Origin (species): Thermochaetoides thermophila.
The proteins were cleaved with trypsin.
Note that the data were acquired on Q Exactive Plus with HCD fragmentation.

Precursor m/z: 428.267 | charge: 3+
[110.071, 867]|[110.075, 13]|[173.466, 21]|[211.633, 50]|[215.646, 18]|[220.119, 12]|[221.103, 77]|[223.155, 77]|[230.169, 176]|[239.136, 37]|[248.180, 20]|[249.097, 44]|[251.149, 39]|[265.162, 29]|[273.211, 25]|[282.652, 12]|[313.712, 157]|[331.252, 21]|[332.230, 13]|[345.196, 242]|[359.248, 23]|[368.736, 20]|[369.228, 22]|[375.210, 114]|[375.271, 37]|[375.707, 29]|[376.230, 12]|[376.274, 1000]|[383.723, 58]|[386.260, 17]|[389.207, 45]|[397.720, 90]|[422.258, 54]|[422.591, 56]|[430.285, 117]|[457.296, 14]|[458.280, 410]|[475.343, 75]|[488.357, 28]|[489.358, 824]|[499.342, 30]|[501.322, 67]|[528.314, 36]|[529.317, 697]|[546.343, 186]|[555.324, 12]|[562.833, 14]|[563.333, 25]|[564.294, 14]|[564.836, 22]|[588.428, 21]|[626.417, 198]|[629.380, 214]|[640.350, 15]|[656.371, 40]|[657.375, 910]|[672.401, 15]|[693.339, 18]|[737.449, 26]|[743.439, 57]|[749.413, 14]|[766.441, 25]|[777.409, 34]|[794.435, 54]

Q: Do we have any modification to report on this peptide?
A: Yes, specifically a TMT 6/10/11-plex tag on the N-terminus and a TMT 6/10/11-plex tag on K7.

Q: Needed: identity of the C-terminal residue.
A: That is lysine (K).

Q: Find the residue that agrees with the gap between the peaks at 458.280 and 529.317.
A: The separation is 71.037, consistent with alanine (A) at residue mass 71.037.

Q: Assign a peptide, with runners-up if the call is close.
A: [TMT6plex]-DIAQHIK[TMT6plex], probability 99%

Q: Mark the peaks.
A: {"y1": 376.274, "b4": 657.375, "immonium H": 110.071, "y2": 489.358, "b3": 529.317, "b2": 458.280, "b1": 345.196, "a4": 629.380, "y3": 626.417, "tag ion": 230.169, "y3(2+)": 313.712, "a2": 430.285, "b5(2+)": 397.720, "int. HI-CO": 223.155, "a3": 501.322, "p-NH3(3+)": 422.591, "b5": 794.435, "p-H2O(3+)": 422.258, "b5-NH3(2+)": 389.207, "int. HI": 251.149, "b5-NH3": 777.409, "y4-NH3": 737.449, "a5": 766.441, "y1-NH3": 359.248, "y4-NH3(2+)": 369.228, "b4-NH3": 640.350}

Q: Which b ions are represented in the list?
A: b1, b2, b3, b4 and b5.

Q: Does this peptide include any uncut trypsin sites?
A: None were missed.

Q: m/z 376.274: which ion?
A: m/z 376.274 corresponds to y1, i.e. the last residue (K), charge 1+.

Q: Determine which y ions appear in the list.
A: y1, y2 and y3.